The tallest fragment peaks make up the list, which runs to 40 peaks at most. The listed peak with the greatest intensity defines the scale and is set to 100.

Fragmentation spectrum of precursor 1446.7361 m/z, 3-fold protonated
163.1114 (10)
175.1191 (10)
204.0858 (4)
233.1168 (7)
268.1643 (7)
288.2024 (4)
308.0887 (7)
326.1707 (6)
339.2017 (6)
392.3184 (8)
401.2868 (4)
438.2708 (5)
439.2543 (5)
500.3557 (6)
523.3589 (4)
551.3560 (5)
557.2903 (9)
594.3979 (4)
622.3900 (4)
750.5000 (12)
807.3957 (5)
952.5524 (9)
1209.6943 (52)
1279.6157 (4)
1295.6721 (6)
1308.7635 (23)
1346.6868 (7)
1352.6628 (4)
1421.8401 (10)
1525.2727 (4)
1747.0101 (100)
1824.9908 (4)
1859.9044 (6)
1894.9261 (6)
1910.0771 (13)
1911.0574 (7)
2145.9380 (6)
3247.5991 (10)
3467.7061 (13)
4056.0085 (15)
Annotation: [(1747.0101, "y16"), (1209.6943, "y11"), (1308.7635, "y12"), (1910.0771, "y17"), (750.5000, "y6"), (1421.8401, "y13"), (175.1191, "y1"), (952.5524, "y8"), (268.1643, "internal GLP"), (326.1707, "internal PDL"), (339.2017, "internal PGLA"), (500.3557, "y4"), (551.3560, "b6"), (439.2543, "internal PDLL"), (438.2708, "b5"), (523.3589, "a6"), (622.3900, "b7"), (288.2024, "y2"), (401.2868, "y3"), (594.3979, "a7")]
Best match: LGLPGLATFGYSLSGQM(+15.99)DVDENFYPDLLVGSLSDHIVLLR
Probability: 90%
PTMs: oxidation on M17
Formula: C197H305N47O61S
Monoisotopic mass: 4337.1930 Da
Precursor error: -1.5 ppm
Bond coverage: 14 of 39
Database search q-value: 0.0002
From protein: Integrin alpha-3 (ITGA3, P26006)
Residues: 422-461
Neutral mass: 4337.186 Da
Order taken from the database: L1-G5, T8-F23, P25-L27, G30-L32, S33-D34, H35-I36

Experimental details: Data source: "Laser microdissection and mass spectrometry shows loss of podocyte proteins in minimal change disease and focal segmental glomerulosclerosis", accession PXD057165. The sample comes from Homo sapiens. Sample details: material: kidney glomeruli (laser-microdissected, FFPE biopsy); clinical group: minimal change disease. Proteolytic enzyme: trypsin. Data were collected on Q Exactive.